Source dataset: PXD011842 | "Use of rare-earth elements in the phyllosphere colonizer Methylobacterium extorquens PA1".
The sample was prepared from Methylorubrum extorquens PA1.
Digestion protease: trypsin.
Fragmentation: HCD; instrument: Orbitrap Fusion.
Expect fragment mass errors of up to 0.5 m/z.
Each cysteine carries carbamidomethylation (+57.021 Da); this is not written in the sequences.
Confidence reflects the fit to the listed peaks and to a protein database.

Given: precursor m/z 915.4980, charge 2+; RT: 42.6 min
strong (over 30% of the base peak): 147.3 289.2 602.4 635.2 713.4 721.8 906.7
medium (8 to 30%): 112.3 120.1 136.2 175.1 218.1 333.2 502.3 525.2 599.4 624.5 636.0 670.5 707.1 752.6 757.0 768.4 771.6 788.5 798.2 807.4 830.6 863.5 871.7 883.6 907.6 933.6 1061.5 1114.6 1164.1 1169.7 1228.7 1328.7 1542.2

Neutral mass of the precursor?
1828.981 Da [(m/z − 1.00728) × 2].

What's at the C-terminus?
Lysine, i.e. K.

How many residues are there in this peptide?
A total of 19 residues.

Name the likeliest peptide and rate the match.
NAFIRPSPSSGTLGGVAAK, 99%

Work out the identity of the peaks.
120.1 -> F immonium | 147.3 -> y1 | 218.1 -> y2 | 289.2 -> y3 | 333.2 -> b3 | 502.3 -> y6 | 602.4 -> b5 | 721.8 -> b15 2+ | 768.4 -> b7-H2O | 771.6 -> b16 2+ | 883.6 -> b8 | 906.7 -> precursor-H2O 2+ | 1114.6 -> b11 | 1228.7 -> y14 | 1328.7 -> b13

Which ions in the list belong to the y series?
y1, y2, y3, y6 and y14.